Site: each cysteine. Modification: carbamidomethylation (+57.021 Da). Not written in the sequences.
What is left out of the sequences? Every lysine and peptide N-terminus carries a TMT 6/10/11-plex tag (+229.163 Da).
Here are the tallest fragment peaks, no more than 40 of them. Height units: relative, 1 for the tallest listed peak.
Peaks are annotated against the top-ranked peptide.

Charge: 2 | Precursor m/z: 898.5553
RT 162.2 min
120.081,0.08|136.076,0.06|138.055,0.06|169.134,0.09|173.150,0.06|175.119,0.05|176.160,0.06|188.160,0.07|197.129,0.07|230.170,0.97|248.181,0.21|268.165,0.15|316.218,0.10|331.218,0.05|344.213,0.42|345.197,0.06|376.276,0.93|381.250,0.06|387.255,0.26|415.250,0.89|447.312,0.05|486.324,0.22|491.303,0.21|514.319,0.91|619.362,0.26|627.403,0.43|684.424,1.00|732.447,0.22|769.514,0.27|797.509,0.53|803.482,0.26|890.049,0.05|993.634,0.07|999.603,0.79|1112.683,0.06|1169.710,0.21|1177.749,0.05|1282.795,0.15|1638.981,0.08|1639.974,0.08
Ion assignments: 169.134 (int. PV-CO); 197.129 (int. PV); 230.170 (tag ion); 268.165 (int. GLP); 316.218 (a1+); 344.213 (b1+); 376.276 (y1+); 381.250 (int. LGLP); 387.255 (a2+); 415.250 (b2+); 486.324 (a3+); 491.303 (y2+); 514.319 (b3+); 619.362 (y3+); 627.403 (b4+); 684.424 (b5+); 732.447 (y4+); 769.514 (a6+); 797.509 (b6+); 803.482 (y5+); 890.049 (parent-NH3++); 993.634 (b8+); 999.603 (y7+); 1112.683 (y8+); 1169.710 (y9+); 1177.749 (b10+); 1282.795 (y10+)
Best hit: NAVLGLPVALQDK (confidence 0.99)
Modifications: only the fixed ones; Calculated mass: 1795.0973 Da; Error: -0.7 ppm; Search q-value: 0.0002; Protein: A-kinase anchor protein 13 (AKAP13, Q12802); Protein positions: 1127-1139; Neutral mass: 1795.096 Da

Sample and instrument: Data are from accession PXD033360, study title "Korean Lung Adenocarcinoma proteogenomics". This one is from Homo sapiens. Proteins were digested with trypsin. Note that the data were acquired on Q Exactive with HCD fragmentation.